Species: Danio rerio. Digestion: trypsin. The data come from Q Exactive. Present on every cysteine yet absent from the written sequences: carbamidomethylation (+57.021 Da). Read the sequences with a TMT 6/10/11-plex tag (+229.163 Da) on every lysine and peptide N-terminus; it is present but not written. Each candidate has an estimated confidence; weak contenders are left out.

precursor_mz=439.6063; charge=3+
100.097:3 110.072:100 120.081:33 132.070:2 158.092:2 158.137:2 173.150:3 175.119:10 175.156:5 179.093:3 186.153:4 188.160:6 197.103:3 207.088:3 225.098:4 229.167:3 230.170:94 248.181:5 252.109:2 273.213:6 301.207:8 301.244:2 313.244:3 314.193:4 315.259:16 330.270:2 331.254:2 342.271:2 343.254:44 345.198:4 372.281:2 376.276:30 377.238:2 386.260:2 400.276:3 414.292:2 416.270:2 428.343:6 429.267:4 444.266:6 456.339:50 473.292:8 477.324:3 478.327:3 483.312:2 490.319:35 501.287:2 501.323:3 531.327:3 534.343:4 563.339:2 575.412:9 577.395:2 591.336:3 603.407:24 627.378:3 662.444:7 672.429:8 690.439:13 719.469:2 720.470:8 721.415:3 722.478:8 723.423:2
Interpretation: LLFSHNK
Probability correct: 0.99
Modifications: only the fixed ones; Calculated mass: 1315.8018 Da; Source protein: Lumican (lum, Q6IQQ7); Residues: 125-131; Observed mass: 1315.797 Da; Order not fixed by the main ion series: none
Assigned peaks: y1 at 376.276 | y2 at 490.319 | y3 at 627.378 | y3++ at 314.193 | b1 at 343.254 | b2 at 456.339 | b3 at 603.407 | b4 at 690.439 | y2-NH3 at 473.292 | b4-H2O at 672.429 | a1 at 315.259 | a2 at 428.343 | a3 at 575.412 | a4 at 662.444 | int(SH-CO) at 197.103 | int(SH-H2O) at 207.088 | int(SH) at 225.098 | int(HN) at 252.109 | immonium H at 110.072 | immonium F at 120.081 | tag ion at 230.170